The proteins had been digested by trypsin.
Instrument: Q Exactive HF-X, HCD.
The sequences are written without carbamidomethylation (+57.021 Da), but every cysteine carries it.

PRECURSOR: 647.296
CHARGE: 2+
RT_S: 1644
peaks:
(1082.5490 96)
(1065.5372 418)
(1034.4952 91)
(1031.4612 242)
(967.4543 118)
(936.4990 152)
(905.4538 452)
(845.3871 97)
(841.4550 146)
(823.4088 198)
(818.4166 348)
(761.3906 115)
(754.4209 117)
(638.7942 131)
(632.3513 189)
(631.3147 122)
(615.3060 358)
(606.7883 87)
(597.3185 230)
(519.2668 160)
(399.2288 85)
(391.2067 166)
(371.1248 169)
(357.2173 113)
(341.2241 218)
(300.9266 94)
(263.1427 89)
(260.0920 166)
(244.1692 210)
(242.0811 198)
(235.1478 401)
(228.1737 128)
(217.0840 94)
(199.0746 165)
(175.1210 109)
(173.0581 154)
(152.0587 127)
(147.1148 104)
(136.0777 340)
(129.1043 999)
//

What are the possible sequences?
DGSESGEIQM(+15.99)PK
Confidence: high

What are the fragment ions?
147.1148 y1 | 244.1692 y2 | 391.2067 y3 | 519.2668 y4 | 632.3513 y5 | 761.3906 y6 | 818.4166 y7 | 905.4538 y8 | 1034.4952 y9 | 173.0581 b2 | 260.0920 b3 | 129.1043 y1-H2O | 754.4209 y7-CH4SO | 841.4550 y8-CH4SO | 242.0811 b3-H2O | 371.1248 b4-H2O